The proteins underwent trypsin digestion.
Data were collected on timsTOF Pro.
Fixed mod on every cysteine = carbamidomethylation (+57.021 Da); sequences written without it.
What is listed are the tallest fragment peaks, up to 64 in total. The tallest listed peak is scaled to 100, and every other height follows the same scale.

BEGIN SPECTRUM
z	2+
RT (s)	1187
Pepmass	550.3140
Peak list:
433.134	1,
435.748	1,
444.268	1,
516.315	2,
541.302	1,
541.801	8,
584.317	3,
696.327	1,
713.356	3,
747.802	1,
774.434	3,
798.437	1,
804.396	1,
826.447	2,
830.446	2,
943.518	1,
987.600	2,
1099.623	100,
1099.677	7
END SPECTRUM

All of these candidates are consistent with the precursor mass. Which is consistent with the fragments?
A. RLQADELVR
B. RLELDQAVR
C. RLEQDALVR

Candidate A: RLQADELVR.

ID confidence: very strong, 99%
Interpreted peaks: y(4) = 516.32 | y(7) +QAD = 830.45 | y(8) +L = 943.52 | b(5) = 584.32 | b(6) +E = 713.36 | b(7) +L = 826.45 | b(6)-NH3 = 696.33 | p-H2O++ = 541.30 | p-NH3++ = 541.80 | p = 1099.62